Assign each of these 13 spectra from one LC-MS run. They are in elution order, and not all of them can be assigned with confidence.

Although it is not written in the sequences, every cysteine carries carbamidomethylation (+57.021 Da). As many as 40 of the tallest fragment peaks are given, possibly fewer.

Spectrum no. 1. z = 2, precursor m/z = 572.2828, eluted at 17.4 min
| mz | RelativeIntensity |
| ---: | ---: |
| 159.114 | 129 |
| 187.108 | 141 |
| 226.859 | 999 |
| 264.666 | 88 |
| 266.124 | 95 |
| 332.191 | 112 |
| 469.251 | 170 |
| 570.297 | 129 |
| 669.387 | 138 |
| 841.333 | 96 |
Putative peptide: VSCQVTHQGK 90%
Matched intensity: 32% | Residues whose order the peaks leave open: V1-S2, C3-V5, Q8-K10
Peak identities:
332.191 y3
469.251 y4
570.297 y5
187.108 b2
159.114 a2

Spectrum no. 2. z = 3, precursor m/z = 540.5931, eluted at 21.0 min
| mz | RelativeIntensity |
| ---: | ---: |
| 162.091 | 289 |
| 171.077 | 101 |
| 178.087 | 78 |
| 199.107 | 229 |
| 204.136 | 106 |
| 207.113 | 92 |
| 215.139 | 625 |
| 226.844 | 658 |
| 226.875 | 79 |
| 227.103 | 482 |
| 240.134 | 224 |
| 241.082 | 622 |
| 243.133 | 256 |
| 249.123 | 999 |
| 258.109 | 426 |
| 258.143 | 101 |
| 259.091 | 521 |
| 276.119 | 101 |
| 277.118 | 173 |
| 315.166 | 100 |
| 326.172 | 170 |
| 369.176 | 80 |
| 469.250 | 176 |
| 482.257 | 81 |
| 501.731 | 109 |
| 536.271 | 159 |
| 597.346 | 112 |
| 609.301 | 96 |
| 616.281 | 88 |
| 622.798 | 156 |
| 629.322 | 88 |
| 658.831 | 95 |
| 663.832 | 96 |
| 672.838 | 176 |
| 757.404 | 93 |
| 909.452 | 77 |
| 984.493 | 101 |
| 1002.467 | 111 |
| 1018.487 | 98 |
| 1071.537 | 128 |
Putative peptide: LEKEEKCTPEVQE picked at isotope +1 99%
Matched intensity: 32% | Organism: Equus caballus | Residues whose order the peaks leave open: L1-E2, K3-E5, C7-T8, P9-E10, Q12-E13
Peak identities:
276.119 y2
243.133 b2
629.322 b5
315.166 b5^2
757.404 b6
1018.487 b8
622.798 b10^2
258.109 y2-H2O
259.091 y2-NH3
482.257 b4-H2O
215.139 a2
326.172 int(PEV)

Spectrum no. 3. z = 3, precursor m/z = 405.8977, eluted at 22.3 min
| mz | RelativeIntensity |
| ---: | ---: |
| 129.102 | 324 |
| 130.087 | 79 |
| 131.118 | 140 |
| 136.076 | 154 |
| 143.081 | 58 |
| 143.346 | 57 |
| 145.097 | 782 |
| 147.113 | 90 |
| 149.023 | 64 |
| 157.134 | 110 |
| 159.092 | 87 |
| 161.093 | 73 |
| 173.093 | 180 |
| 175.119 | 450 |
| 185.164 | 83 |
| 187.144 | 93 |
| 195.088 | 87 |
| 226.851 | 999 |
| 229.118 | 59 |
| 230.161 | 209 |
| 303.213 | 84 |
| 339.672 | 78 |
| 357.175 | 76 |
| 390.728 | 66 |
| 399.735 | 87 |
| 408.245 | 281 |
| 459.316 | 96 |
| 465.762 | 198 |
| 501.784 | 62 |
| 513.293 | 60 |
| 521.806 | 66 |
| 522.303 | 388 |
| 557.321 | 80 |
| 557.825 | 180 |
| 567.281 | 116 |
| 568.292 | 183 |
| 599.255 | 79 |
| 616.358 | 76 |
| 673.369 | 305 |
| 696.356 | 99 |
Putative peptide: TALDQIN[+0.9840]KRR 95%
Matched intensity: 46% | Organism: Equus caballus | Residues whose order the peaks leave open: Q5-N7, K8-R9
Peak identities:
175.119 y1
459.316 y3
230.161 y3^2
408.245 y6^2
465.762 y7^2
522.303 y8^2
557.825 y9^2
173.093 b2
557.321 y4-NH3
399.735 y6-NH3^2
513.293 y8-H2O^2
145.097 a2
229.118 int(LD)
357.175 int(LDQ)

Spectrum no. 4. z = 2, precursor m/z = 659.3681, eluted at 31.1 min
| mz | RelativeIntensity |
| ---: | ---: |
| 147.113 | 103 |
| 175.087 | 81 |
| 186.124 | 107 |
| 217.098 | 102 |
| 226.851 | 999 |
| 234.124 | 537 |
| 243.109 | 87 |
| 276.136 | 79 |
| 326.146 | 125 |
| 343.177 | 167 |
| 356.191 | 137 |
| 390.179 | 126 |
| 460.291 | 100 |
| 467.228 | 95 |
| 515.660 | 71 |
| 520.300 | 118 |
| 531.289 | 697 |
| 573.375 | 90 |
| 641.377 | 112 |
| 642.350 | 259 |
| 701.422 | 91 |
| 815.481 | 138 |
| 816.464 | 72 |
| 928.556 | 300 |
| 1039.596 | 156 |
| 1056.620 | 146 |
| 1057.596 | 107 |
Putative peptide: NFQLNQLQGKK 99%
Matched intensity: 35% | Residues whose order the peaks leave open: N1-F2, N5-Q6, Q8-K10
Peak identities:
147.113 y1
460.291 y4
573.375 y5
815.481 y7
928.556 y8
1056.620 y9
390.179 b3
1039.596 y9-NH3
520.300 y9-NH3^2
234.124 a2

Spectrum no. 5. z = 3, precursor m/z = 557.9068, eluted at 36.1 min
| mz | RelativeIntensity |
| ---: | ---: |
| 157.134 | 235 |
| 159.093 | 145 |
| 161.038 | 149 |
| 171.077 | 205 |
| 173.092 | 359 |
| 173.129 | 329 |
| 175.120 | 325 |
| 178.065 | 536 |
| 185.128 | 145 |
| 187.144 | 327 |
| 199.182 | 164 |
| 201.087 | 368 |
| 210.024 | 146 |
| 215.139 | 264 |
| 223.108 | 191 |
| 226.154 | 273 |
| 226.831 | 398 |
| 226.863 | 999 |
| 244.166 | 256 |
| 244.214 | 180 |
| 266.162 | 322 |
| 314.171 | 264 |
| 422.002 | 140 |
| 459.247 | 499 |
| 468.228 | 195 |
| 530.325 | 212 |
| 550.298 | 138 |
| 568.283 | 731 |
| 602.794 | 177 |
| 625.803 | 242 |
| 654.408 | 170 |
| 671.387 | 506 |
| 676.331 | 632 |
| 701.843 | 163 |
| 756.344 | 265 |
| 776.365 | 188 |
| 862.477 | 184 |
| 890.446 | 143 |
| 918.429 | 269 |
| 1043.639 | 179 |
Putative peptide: CCTDSLAERRPCF 90%
Matched intensity: 22% | Organism: Equus caballus | Residues whose order the peaks leave open: S5-L6, A7-F13
Peak identities:
468.228 y7^2
568.283 y9^2
625.803 y10^2
676.331 y11^2
756.344 y12^2
918.429 y7-NH3
314.171 int(LAE)

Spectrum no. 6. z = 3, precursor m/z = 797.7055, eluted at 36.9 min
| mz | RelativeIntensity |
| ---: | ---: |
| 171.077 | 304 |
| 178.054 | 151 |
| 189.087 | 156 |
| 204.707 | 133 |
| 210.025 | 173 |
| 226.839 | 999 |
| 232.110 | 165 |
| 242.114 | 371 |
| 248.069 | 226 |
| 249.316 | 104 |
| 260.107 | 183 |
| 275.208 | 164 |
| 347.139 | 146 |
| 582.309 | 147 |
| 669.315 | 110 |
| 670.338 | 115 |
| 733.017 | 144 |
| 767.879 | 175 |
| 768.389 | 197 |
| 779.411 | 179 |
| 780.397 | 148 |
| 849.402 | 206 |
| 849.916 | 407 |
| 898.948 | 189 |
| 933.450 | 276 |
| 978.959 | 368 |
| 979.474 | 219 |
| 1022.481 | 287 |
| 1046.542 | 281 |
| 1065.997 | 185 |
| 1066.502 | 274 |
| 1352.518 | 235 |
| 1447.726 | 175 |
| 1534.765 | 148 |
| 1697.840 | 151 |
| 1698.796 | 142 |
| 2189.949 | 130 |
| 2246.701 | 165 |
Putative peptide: ASTSSCVYSSGEKITYSCFKK picked at isotope +1 99%
Matched intensity: 43% | Organism: Equus caballus | Residues whose order the peaks leave open: A1-T3, S10-K13, T15-S17, C18-F19
Peak identities:
275.208 y2
582.309 y4
933.450 y7
1046.542 y8
1447.726 y12
1534.765 y13
767.879 y13^2
1697.840 y14
849.402 y14^2
898.948 y15^2
978.959 y16^2
1022.481 y17^2
1065.997 y18^2
242.114 b3-H2O
347.139 int(SCV)
1066.502 y18^2 13C

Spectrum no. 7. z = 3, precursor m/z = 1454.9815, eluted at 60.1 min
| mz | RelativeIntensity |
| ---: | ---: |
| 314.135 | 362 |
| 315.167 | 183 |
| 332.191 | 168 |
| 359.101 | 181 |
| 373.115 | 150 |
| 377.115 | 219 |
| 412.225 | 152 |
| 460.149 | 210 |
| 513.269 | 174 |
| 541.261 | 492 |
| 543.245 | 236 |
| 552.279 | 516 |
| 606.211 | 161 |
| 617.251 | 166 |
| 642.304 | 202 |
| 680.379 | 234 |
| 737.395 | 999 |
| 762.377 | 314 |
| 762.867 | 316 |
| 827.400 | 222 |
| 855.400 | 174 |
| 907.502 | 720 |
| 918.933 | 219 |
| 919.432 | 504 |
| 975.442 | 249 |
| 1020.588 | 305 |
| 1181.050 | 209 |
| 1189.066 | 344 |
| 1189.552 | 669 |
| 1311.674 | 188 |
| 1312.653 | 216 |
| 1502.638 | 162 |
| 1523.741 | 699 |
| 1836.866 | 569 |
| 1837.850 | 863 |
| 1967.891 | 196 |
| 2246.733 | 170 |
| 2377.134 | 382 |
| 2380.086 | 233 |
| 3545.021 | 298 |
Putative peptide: CSETQQSFSNSSPTDTQVPSVQEPSEPDCMLGIGKGYQGK picked at isotope +2 75%; alternatively CSETQQSFSN[+0.9840]SSPTDTQVPSVQEPSEPDCMLGIGKGYQGK picked at isotope +1 5%
The extra dalton could be deamidation or an isotope peak.
Organism: Equus caballus
Peak identities (best match):
332.191 y3
552.279 y5
680.379 y6
737.395 y7
907.502 y9
1020.588 y10
1311.674 y12
1523.741 y14
762.377 y14^2
1836.866 y17
918.933 y17^2
2377.134 y22
1189.066 y22^2
377.115 b3
606.211 b5
315.167 y3-NH3
359.101 b3-H2O
460.149 b4-H2O
314.135 int(PTD)
541.261 int(PSVQE)
543.245 int(PTDTQ)
919.432 y17^2 13C

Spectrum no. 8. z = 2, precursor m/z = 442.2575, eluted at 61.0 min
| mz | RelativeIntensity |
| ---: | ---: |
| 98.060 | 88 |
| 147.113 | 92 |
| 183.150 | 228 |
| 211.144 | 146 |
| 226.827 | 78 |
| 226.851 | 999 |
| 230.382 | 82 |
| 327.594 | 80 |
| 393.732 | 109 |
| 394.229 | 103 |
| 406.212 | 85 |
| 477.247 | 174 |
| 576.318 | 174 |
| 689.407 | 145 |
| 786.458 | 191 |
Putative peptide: PPLVACVK 99%
Matched intensity: 35% | Residues whose order the peaks leave open: C6-V7
Peak identities:
147.113 y1
406.212 y3
477.247 y4
576.318 y5
689.407 y6
786.458 y7
393.732 y7^2

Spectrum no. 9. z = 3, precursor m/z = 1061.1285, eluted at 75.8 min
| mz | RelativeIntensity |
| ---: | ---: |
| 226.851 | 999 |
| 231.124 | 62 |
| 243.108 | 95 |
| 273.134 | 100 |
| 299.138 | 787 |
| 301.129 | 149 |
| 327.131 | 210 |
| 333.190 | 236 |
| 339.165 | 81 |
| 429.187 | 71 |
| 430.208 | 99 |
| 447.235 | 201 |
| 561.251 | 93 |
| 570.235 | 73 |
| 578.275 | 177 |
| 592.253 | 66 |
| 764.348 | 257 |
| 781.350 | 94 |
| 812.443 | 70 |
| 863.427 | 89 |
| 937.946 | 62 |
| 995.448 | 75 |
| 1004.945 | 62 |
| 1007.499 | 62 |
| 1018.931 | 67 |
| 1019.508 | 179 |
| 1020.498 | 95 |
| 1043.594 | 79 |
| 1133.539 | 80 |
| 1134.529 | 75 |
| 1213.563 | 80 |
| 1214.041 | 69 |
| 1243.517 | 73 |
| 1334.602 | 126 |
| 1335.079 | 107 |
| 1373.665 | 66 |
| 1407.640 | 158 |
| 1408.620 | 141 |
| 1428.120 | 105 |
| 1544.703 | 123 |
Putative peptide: YYWGGQYSWDMAKHGTDDGVVWMNWK picked at isotope +1 50%; alternatively YYWGGQ[+0.9840]YSWDMAKHGTDDGVVWMNWK 50%
The extra dalton could be deamidation or an isotope peak.
Organism: Equus caballus
Peak identities (best match):
333.190 y2
447.235 y3
578.275 y4
764.348 y5
863.427 y6
1019.508 y8
1134.529 y9
1407.640 y12
1544.703 y13
937.946 y16^2
995.448 y17^2
1334.602 y23^2
327.131 b2
570.235 b4
430.208 y3-NH3
561.251 y4-NH3
299.138 a2
243.108 int(GGQ)
273.134 int(NW-CO)
301.129 int(NW)
429.187 int(WGGQ)

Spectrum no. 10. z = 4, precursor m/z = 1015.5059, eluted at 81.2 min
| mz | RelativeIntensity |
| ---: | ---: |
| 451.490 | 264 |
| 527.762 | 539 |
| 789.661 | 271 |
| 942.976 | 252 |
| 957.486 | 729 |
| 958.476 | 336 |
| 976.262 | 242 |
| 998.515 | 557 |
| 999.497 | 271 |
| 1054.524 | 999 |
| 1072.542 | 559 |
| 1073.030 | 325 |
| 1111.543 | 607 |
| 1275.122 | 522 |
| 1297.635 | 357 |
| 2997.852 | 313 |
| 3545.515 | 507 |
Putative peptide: LLLQDTDRFSSHVGGALGQFYQDVLWGPPAAADDNKR picked at isotope +1 55%
Peak identities:
957.486 y9
1054.524 y10
527.762 y10^2
1111.543 y11
1297.635 y12
958.476 y17^2
998.515 b19^2
1275.122 b23^2

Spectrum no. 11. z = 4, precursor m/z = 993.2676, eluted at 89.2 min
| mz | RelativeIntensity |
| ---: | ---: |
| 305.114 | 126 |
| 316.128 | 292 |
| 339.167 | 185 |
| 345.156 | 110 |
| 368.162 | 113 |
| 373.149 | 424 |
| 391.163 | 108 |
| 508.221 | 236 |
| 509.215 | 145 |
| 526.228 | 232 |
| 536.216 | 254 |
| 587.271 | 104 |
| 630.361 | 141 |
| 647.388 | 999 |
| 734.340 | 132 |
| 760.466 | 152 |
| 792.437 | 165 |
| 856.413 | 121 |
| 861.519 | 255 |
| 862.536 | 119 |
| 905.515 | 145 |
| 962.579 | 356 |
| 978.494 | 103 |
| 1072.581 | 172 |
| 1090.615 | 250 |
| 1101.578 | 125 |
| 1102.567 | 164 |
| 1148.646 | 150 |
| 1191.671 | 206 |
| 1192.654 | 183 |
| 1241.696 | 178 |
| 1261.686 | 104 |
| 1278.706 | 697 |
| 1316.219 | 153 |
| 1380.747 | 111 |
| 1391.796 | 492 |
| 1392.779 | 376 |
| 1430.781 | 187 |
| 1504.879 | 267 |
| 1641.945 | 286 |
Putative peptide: EGFGYLSPTGTTEFWLGNEKIHLISTQTTIPYVLR picked at isotope +1 90%
Matched intensity: 67% | Organism: Equus caballus | Residues whose order the peaks leave open: E1-G2, F3-G4, Y5-L6, P8-F14, L16-I21, P31-R35
Peak identities:
647.388 y5
760.466 y6
861.519 y7
962.579 y8
1090.615 y9
1191.671 y10
1278.706 y11
1391.796 y12
1504.879 y13
1641.945 y14
1148.646 y20^2
1241.696 y21^2
1072.581 y28^3
1101.578 y29^3
1261.686 y33^3
391.163 b4
630.361 y5-NH3
316.128 b3-H2O
373.149 b4-H2O
536.216 b5-H2O
368.162 int(FGY)
587.271 int(PTGTTE)

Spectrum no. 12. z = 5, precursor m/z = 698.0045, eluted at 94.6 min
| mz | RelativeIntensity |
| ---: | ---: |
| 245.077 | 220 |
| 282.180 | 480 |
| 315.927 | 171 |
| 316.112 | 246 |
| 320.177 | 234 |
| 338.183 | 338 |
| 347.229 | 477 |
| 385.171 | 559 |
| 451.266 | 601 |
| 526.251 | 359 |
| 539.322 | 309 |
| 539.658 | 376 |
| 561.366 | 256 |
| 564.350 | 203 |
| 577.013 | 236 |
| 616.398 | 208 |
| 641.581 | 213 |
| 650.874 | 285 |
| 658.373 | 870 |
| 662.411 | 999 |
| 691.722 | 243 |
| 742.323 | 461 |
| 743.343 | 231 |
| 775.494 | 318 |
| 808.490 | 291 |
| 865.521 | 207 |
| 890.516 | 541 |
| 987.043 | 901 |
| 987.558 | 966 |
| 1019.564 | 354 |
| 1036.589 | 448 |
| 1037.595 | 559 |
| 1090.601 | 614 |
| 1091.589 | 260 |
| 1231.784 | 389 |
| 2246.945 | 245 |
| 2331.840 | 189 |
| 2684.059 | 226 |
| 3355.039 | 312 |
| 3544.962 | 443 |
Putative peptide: LSHLIKLAQKVPTADLEDVLPLAEDITTILSK picked at isotope +1 99%
Matched intensity: 70% | Organism: Equus caballus | Residues whose order the peaks leave open: L1-H3, K6-V11, P12-D15, E17-D18, P21-L22, T28-I29, L30-K32
Peak identities:
347.229 y3
561.366 y5
662.411 y6
775.494 y7
890.516 y8
1019.564 y9
1090.601 y10
650.874 y12^2
338.183 b3
451.266 b4
564.350 b5
1231.784 b11
616.398 b11^2
808.490 b15^2
539.322 b15^3
577.013 b16^3
987.043 b18^2
658.373 b18^3
1036.589 b19^2
320.177 b3-H2O
245.077 int(ED)
282.180 int(PLA)
316.112 int(AED)
385.171 int(PTAD)
526.251 int(PLAED)
539.658 b15^3 13C

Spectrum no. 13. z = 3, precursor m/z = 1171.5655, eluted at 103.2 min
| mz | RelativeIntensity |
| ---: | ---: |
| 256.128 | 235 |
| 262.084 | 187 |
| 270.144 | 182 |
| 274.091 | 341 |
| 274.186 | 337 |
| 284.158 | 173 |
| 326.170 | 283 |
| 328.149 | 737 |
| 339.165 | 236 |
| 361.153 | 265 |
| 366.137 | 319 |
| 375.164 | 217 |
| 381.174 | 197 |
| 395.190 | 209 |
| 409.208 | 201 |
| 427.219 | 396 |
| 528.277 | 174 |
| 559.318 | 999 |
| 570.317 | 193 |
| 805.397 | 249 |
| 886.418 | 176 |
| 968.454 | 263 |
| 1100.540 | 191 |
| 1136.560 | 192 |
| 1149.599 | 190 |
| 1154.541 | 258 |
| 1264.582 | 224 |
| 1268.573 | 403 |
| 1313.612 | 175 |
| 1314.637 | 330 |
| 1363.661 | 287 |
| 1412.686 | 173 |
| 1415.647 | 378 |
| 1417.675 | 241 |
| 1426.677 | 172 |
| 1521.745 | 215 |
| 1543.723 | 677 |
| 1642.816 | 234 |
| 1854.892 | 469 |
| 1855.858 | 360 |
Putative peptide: TPEVTCVVVDVSQENPDVKFNWYMDGVEVR picked at isotope +1 90%
Matched intensity: 62% | Residues whose order the peaks leave open: T1-E3, V9-D10, V11-E14, P16-D17, V18-K19, M24-D25, G26-E28, V29-R30
Peak identities:
274.186 y2
559.318 y5
805.397 y7
968.454 y8
1154.541 y9
1268.573 y10
1415.647 y11
1642.816 y13
1854.892 y15
1313.612 y22^2
1412.686 y24^2
328.149 b3
427.219 b4
528.277 b5
886.418 b8
1100.540 b10
1543.723 b14
409.208 b4-H2O
262.084 int(TC)
326.170 int(PEV)
361.153 int(VTC)

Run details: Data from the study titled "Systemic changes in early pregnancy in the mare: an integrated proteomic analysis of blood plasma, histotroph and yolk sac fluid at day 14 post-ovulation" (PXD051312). This sample is of Equus caballus origin. Conditions of this sample: health: non-pregnant; time: day 14 post-ovulation. The peptides come from proteins digested with trypsin. MS2 fragmentation method: HCD.